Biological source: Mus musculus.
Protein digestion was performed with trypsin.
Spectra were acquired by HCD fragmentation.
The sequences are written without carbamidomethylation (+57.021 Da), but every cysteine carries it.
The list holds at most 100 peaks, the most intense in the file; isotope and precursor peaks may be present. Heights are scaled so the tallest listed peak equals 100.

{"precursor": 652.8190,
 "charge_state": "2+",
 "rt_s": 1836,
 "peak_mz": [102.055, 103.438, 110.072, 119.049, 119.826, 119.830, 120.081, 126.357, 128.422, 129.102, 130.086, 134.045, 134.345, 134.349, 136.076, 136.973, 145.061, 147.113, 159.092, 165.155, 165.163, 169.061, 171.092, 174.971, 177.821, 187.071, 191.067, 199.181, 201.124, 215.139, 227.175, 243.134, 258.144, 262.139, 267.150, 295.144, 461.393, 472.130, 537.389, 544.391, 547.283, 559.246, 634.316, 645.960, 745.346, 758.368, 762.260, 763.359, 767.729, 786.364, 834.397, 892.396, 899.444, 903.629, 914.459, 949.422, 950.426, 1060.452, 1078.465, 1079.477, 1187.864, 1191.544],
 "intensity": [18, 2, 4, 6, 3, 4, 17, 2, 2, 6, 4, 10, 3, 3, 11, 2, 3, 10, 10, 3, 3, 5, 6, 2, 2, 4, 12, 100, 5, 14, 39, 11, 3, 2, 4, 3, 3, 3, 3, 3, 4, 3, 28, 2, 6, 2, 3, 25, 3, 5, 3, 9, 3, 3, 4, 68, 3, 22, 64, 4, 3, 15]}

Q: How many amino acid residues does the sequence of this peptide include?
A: Residues: 12.

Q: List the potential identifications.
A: LLEGEESRLSGD, probability 0.99

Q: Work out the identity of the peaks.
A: 134.045 y1, 191.067 y2, 547.283 y5, 634.316 y6, 763.359 y7, 892.396 y8, 949.422 y9, 1078.465 y10, 1191.544 y11, 227.175 b2, 914.459 b8, 745.346 y7-H2O, 1060.452 y10-H2O, 199.181 a2, 145.061 int. SG, 169.061 int. EG-H2O, 187.071 int. EG, 201.124 int. LS, 215.139 int. LE-CO, 243.134 int. LE, 258.144 int. LSG, 102.055 imm E, 950.426 y9 iso1, 1079.477 y10 iso1

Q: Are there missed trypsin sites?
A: 1, C-terminal to R8.

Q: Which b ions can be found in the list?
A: b2 and b8.